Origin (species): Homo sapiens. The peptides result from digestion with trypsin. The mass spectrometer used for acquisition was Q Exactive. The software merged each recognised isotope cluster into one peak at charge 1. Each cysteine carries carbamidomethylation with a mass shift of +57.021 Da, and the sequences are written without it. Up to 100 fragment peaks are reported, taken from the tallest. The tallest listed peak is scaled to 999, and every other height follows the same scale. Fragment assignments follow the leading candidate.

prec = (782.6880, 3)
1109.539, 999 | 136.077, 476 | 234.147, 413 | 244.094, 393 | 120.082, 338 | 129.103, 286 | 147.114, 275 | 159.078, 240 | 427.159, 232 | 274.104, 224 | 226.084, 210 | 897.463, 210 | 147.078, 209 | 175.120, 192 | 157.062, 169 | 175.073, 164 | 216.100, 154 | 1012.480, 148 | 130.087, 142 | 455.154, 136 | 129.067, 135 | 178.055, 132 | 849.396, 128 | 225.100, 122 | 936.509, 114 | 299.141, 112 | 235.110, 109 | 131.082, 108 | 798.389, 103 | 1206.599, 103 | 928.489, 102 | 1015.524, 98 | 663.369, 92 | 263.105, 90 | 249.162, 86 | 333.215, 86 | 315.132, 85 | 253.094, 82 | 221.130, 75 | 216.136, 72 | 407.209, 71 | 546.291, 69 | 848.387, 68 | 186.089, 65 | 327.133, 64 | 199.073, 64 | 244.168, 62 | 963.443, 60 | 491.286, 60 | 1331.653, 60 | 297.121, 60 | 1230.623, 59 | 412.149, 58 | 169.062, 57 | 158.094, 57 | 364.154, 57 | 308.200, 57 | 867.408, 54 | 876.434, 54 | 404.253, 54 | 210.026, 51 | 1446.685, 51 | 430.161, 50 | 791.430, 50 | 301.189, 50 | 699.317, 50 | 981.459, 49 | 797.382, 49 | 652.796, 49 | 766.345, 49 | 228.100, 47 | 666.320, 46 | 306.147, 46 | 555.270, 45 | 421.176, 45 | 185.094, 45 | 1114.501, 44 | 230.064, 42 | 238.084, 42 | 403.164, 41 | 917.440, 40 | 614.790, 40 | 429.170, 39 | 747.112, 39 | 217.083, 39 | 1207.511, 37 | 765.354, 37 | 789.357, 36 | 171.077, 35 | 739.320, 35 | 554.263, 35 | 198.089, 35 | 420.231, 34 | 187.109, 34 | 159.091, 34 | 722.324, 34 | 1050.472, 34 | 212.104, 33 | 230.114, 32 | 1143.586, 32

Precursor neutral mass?
Result 2345.042 Da; calc: (m/z − 1.00728) × 3.

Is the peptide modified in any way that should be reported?
Yes, the peptide bears deamidation on N10.

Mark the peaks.
147.114 (y(1) +K); 234.147 (y(2) +S); 333.215 (y(3) +V); 404.253 (y(4) +A); 491.286 (y(5) +S); 663.369 (y(7) +TA); 791.430 (y(8) +Q); 928.489 (y(9) +H); 1015.524 (y(10) +S); 1143.586 (y(11) +Q); 1230.623 (y(12) +S); 1331.653 (y(13) +T); 1446.685 (y(14) +N[+0.9840]); 797.382 (y(15)²⁺ +F); 175.073 (b(2) +SS); 129.103 (y(1)-H2O); 130.087 (y(1)-NH3); 216.136 (y(2)-H2O); 867.408 (y(17)-H2O²⁺); 157.062 (b(2)-H2O); 244.094 (b(3)-H2O); 315.132 (b(4)-H2O); 430.161 (b(5)-H2O); 147.078 (a(2)); 212.104 (int(ASA-H2O)); 230.114 (int(ASA)); 274.104 (int(SAD)); 306.147 (int(FGT)); 364.154 (int(TFN[+0.9840])); 421.176 (int(SADF)); 120.082 (imm F)

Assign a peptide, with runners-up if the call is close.
1. SSSADFGTFN[+0.9840]TSQSHQTASAVSK (firm, 98%)

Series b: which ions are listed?
b2.

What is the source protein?
Arf-GAP domain and FG repeat-containing protein 1 (AGFG1, P52594), residues 291 to 313.

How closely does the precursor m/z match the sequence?
Referenced to the computed m/z of 782.6875, the error is +0.6 ppm.

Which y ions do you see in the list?
y1, y2, y3, y4, y5, y7, y8, y9, y10, y11, y12, y13, y14 and y15.